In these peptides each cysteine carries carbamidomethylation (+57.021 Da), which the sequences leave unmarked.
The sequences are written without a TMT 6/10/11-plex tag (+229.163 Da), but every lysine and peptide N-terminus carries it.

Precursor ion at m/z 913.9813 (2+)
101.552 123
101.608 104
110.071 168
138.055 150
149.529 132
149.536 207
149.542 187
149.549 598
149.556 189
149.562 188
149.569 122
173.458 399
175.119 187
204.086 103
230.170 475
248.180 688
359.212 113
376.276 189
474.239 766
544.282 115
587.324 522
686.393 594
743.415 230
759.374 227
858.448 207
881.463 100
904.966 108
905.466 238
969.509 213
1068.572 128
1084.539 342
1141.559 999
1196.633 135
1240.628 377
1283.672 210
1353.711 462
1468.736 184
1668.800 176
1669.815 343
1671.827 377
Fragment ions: 175.119 [y1], 544.282 [y5], 759.374 [y8], 858.448 [y9], 1084.539 [y11], 1141.559 [y12], 1240.628 [y13], 1353.711 [y14], 1468.736 [y15], 359.212 [b1], 474.239 [b2], 587.324 [b3], 686.393 [b4], 743.415 [b5], 969.509 [b7], 1068.572 [b8], 1196.633 [b10], 1283.672 [b11], 904.966 [p-H2O^2+], 905.466 [p-NH3^2+], 230.170 [tag ion]
First choice: EDLVGPEVGASPQSGR (99%)
Chemical formula: C74[13C]4H128N21[15N]O28; Calculated monoisotopic mass: 1825.9373 Da; Error: +5.9 ppm; Matched intensity: 60%; Bonds covered: 10 of 15; From protein: Ras-specific guanine nucleotide-releasing factor RalGPS2 (RALGPS2, Q86X27); Organism: Homo sapiens; Neutral mass: 1825.948 Da; Stretches of unproven order: P6-E7, G9-A10, P12-G15

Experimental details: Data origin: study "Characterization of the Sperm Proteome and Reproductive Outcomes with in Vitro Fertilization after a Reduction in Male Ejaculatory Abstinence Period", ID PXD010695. Material from Homo sapiens was analysed. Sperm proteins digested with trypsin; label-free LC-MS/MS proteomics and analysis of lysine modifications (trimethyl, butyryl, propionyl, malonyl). Proteins were cut into peptides with trypsin. Setup: Orbitrap Fusion, HCD.